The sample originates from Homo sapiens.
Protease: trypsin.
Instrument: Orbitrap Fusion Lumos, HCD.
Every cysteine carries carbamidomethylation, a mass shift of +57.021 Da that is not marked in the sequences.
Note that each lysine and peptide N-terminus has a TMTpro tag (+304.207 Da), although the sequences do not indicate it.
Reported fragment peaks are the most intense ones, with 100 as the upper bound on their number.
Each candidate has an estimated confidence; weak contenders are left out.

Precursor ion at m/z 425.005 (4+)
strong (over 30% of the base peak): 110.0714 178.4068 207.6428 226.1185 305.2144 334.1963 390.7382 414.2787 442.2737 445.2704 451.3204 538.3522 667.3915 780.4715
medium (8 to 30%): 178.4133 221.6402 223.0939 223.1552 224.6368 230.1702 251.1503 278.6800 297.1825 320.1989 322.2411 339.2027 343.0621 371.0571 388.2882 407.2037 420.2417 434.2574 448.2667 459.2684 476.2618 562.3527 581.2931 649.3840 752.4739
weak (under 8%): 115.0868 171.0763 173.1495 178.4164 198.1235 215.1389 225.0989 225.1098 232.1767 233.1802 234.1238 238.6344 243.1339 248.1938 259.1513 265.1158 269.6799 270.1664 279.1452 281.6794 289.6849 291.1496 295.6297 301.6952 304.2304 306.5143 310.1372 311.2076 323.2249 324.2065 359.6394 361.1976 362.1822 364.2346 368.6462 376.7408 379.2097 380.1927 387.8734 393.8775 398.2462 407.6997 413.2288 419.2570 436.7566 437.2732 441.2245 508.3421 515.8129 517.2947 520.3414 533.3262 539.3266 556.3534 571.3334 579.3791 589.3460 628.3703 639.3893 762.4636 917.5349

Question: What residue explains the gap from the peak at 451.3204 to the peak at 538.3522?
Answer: Subtraction gives 87.0318, which matches the residue mass of serine (S) (87.0320).

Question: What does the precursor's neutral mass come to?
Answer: Neutral mass: 1695.991 Da; formula: (m/z − 1.00728) × 4.

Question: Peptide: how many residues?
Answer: The peptide is 9 residues long.

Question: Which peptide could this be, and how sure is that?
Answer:
1) HPQLHIESK	0.99

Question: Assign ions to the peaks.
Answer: 451.3204 y1 +K | 538.3522 y2 +S | 269.6799 y2^2 | 628.3703 y8^2 | 442.2737 b1 +H | 221.6402 b1^2 | 539.3266 b2 +P | 270.1664 b2^2 | 667.3915 b3 +Q | 334.1963 b3^2 | 780.4715 b4 +L | 390.7382 b4^2 | 917.5349 b5 +H | 459.2684 b5^2 | 306.5143 b5^3 | 515.8129 b6^2 +I | 520.3414 y2-H2O | 649.3840 y3-H2O | 762.4636 b4-H2O | 414.2787 a1 | 639.3893 a3 | 752.4739 a4 | 198.1235 internal PQ-CO | 215.1389 internal IE-CO | 223.1552 internal LH-CO | 226.1185 internal PQ | 243.1339 internal IE | 251.1503 internal LH | 339.2027 internal PQL | 362.1822 internal HIE-H2O | 364.2346 internal LHI | 379.2097 internal QLH | 380.1927 internal HIE | 476.2618 internal PQLH | 589.3460 internal PQLHI | 110.0714 H immonium | 305.2144 cleaved tag

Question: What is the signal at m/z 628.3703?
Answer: m/z 628.3703 = y8^2; the last 8 residues (PQLHIESK), charge 2+.

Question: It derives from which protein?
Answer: Casein kinase I isoform delta (CSNK1D, P48730), residues 46 to 54 (shared; other genes: 1).